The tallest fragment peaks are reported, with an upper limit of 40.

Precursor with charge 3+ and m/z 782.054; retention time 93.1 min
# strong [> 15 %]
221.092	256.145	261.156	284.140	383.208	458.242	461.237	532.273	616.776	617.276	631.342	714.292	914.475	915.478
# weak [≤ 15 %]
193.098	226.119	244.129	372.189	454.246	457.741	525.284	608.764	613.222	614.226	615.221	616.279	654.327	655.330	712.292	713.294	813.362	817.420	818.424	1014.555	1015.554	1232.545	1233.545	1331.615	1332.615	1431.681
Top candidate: YGLNAVCTHLGCVVPWVAAENK 0.90
Mods: none
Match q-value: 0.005
Measured neutral mass: 2343.140 Da
Fragment ions:
* 914.475 = y(8)
* 532.273 = y(5)
* 221.092 = b(2)
* 631.342 = y(6)
* 261.156 = y(2)
* 383.208 = int(VPW)
* 461.237 = y(4)
* 1332.615 = b(13) iso1
* 454.246 = int(PWVA)
* 1331.615 = b(13)
* 817.420 = y(7)
* 193.098 = a(2)
* 457.741 = y(8)²⁺
* 525.284 = int(PWVAA)
* 372.189 = y(3)-H2O
* 244.129 = y(2)-NH3
* 654.327 = int(PWVAAE)

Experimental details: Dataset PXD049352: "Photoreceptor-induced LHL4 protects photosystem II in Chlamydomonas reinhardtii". Sampled organism(s): Chlamydomonas reinhardtii. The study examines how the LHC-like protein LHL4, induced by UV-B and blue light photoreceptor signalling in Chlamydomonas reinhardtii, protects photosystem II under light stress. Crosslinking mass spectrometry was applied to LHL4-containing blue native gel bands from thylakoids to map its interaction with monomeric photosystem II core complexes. The digest was prepared with trypsin. Instrument: Orbitrap Exploris 480.